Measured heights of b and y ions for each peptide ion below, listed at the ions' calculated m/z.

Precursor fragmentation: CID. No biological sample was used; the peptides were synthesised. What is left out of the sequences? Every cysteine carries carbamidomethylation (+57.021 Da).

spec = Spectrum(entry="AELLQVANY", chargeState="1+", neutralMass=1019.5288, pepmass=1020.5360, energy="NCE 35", ms2=[(654.382,100.0,"b6+"),(725.419,94.4,"b7+"),(839.462,76.1,"b8+"),(594.288,25.7,"y5+"),(555.314,25.2,"b5+"),(707.372,21.4,"y6+"),(427.255,11.9,"b4+"),(820.456,11.7,"y7+"),(466.230,10.3,"y4+"),(314.171,9.9,"b3+"),(367.161,2.4,"y3+"),(296.124,1.2,"y2+"),(949.499,0.2,"y8+")])

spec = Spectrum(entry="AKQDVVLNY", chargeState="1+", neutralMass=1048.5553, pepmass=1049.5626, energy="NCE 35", ms2=[(754.446,100.0,"b7+"),(868.489,61.0,"b8+"),(641.362,60.4,"b6+"),(542.293,25.1,"b5+"),(850.430,8.2,"y7+"),(443.225,7.5,"b4+"),(409.208,2.6,"y3+"),(607.345,2.5,"y5+"),(508.277,1.9,"y4+"),(722.372,1.5,"y6+"),(978.525,1.4,"y8+"),(328.198,1.4,"b3+"),(296.124,0.4,"y2+")])

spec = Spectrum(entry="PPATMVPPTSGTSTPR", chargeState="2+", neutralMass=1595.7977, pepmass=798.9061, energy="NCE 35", ms2=[(1000.506,100.0,"y10+"),(597.307,28.9,"b6+"),(1099.574,14.0,"y11+"),(498.238,10.8,"b5+"),(500.757,4.9,"y10++"),(903.453,4.3,"y9+"),(266.150,3.8,"b3+"),(1230.615,3.8,"y12+"),(367.198,3.3,"b4+"),(694.359,2.0,"b7+"),(1331.662,1.9,"y13+"),(618.321,1.8,"y6+"),(705.353,1.5,"y7+"),(750.380,1.5,"y15++"),(373.219,1.5,"y3+"),(1402.699,1.5,"y14+"),(666.335,1.2,"y13++"),(460.251,1.2,"y4+"),(979.492,1.0,"b10+"),(561.299,0.9,"y5+"),(1499.752,0.9,"y15+"),(452.230,0.8,"y9++"),(403.704,0.8,"y8++"),(1036.513,0.7,"b11+"),(550.291,0.7,"y11++"),(1325.641,0.7,"b14+"),(791.412,0.6,"b8+"),(1224.593,0.6,"b13+"),(892.460,0.5,"b9+"),(806.400,0.4,"y8+"),(1137.561,0.3,"b12+"),(272.172,0.3,"y2+"),(1422.693,0.3,"b15+")])

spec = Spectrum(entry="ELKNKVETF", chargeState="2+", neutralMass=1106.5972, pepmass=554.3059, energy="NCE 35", ms2=[(489.785,100.0,"y8++"),(471.766,54.3,"b8++"),(267.134,46.3,"y2+"),(433.243,44.6,"y7++"),(737.383,37.8,"y6+"),(841.478,23.3,"b7+"),(865.478,18.8,"y7+"),(623.340,10.7,"y5+"),(712.435,10.6,"b6+"),(166.086,8.4,"y1+"),(396.177,8.1,"y3+"),(495.245,6.3,"y4+"),(371.229,6.0,"b3+"),(942.525,5.6,"b8+"),(421.243,3.8,"b7++"),(485.272,3.6,"b4+"),(613.367,3.5,"b5+"),(243.134,2.4,"b2+"),(243.140,2.4,"b4++"),(307.187,0.8,"b5++"),(312.174,0.5,"y5++"),(978.562,0.2,"y8+")])

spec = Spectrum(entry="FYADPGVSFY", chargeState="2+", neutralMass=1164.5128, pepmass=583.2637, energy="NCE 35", ms2=[(669.324,100.0,"y6+"),(497.203,76.3,"b4+"),(750.346,73.0,"b7+"),(416.182,37.3,"y3+"),(984.446,21.2,"b9+"),(182.081,13.0,"y1+"),(311.139,8.5,"b2+"),(784.351,7.9,"y7+"),(837.378,7.3,"b8+"),(382.176,4.9,"b3+"),(329.150,4.9,"y2+"),(855.388,4.4,"y8+"),(572.271,2.5,"y5+"),(651.277,1.6,"b6+"),(515.250,1.4,"y4+"),(594.256,0.9,"b5+"),(1018.452,0.4,"y9+")])

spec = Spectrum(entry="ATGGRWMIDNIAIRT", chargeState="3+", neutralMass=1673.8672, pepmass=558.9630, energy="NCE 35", ms2=[(460.288,100.0,"y4+"),(751.898,50.9,"y13++"),(608.301,48.8,"b11++"),(778.412,31.0,"b14++"),(389.251,21.3,"y3+"),(802.422,13.2,"y14++"),(802.442,13.2,"y7+"),(643.819,10.8,"b12++"),(494.737,10.1,"b9++"),(523.787,9.1,"y9++"),(573.372,9.1,"y5+"),(700.361,8.4,"b13++"),(276.167,8.4,"y2+"),(687.415,6.6,"y6+"),(437.224,6.5,"b8++"),(873.440,5.1,"b8+"),(760.356,5.1,"b7+"),(1102.510,4.1,"b10+"),(551.759,3.3,"b10++"),(401.725,3.1,"y7++"),(616.826,2.8,"y10++"),(458.267,2.8,"y8++"),(344.211,2.7,"y6++"),(723.388,2.3,"y12++"),(915.526,2.2,"y8+"),(988.467,2.1,"b9+"),(380.682,2.1,"b7++"),(443.236,2.1,"b5+"),(173.092,2.0,"b2+"),(230.114,1.3,"b3+"),(287.135,1.2,"b4+"),(287.190,1.2,"y5++"),(315.161,0.5,"b6++"),(1286.631,0.3,"b12+"),(1046.566,0.2,"y9+"),(195.129,0.2,"y3++"),(1215.594,0.1,"b11+")])

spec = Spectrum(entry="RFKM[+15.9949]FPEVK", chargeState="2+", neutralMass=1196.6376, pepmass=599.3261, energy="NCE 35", ms2=[(952.471,100.0,"b7+"),(246.181,62.6,"y2+"),(526.273,58.1,"b8++"),(1051.539,32.1,"b8+"),(726.376,22.2,"b5+"),(476.739,22.0,"b7++"),(472.277,18.8,"y4+"),(579.307,13.5,"b4+"),(432.272,9.9,"b3+"),(619.345,7.1,"y5+"),(766.380,5.0,"y6+"),(1041.544,4.3,"y8+"),(304.177,3.0,"b2+"),(823.428,2.8,"b6+"),(521.276,2.6,"y8++"),(412.218,2.6,"b6++"),(447.741,2.5,"y7++"),(375.224,2.3,"y3+"),(894.475,2.1,"y7+"),(363.691,0.9,"b5++"),(310.176,0.9,"y5++"),(290.157,0.2,"b4++")])

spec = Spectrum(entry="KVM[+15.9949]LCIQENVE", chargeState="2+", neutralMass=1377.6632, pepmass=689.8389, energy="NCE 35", ms2=[(616.312,100.0,"b10++"),(566.778,16.8,"b9++"),(761.405,12.2,"b6+"),(618.273,9.0,"y5+"),(889.463,8.0,"b7+"),(488.290,7.2,"b4+"),(1132.549,7.0,"b9+"),(1018.506,6.2,"b8+"),(648.321,4.8,"b5+"),(891.388,4.0,"y7+"),(490.214,3.5,"y4+"),(1004.472,3.3,"y8+"),(1250.576,2.6,"y10+"),(375.206,2.3,"b3+"),(247.129,2.3,"y2+"),(1231.617,2.3,"b10+"),(731.357,1.8,"y6+"),(361.172,1.6,"y3+"),(509.757,1.3,"b8++"),(445.235,1.1,"b7++"),(1151.507,0.7,"y9+"),(228.171,0.5,"b2+"),(324.664,0.4,"b5++")])